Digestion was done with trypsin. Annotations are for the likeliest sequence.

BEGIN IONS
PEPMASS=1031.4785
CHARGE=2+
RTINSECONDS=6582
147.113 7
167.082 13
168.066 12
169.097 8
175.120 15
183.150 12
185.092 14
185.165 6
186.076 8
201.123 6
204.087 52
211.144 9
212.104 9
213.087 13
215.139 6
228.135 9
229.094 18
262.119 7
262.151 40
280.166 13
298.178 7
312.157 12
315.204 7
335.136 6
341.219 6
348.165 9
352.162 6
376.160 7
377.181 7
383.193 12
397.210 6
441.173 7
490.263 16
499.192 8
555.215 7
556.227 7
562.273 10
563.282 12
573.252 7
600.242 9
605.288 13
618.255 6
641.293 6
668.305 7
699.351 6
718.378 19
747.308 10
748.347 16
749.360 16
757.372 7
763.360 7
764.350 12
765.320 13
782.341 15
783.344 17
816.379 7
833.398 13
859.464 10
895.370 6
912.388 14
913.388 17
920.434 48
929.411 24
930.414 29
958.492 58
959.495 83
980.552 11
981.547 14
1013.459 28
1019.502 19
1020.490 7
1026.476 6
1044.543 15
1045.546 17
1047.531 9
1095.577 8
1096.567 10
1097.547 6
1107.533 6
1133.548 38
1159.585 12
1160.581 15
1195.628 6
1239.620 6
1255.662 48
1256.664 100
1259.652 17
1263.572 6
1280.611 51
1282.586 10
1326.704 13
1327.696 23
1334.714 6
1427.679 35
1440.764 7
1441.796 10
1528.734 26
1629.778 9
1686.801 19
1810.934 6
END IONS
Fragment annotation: 175.120 -> y1, 262.151 -> y2, 377.181 -> y3, 490.263 -> y4, 605.288 -> y5, 718.378 -> y6, 833.398 -> y7, 920.434 -> y8, 1019.502 -> y9, 1133.548 -> y10, 1280.611 -> y11, 1427.679 -> y12, 1528.734 -> y13, 1629.778 -> y14, 1686.801 -> y15, 229.094 -> b3, 376.160 -> b4, 782.341 -> b8, 929.411 -> b9, 816.379 -> y7-NH3, 1263.572 -> y11-NH3, 618.255 -> b7-NH3, 764.350 -> b8-H2O, 765.320 -> b8-NH3, 912.388 -> b9-NH3, 348.165 -> a4
Peptide: GGNFGTTFFNVSDLDLDSR
Conf.: almost certain
Competing matches: n/a
Chemical formula: C90H132N24O32
Calculated mass: 2060.9439 Da
Mass error: -0.7 ppm
Matched intensity: 32%
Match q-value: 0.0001
Measured neutral mass: 2060.942 Da
Residues the ladder does not order: G1-N3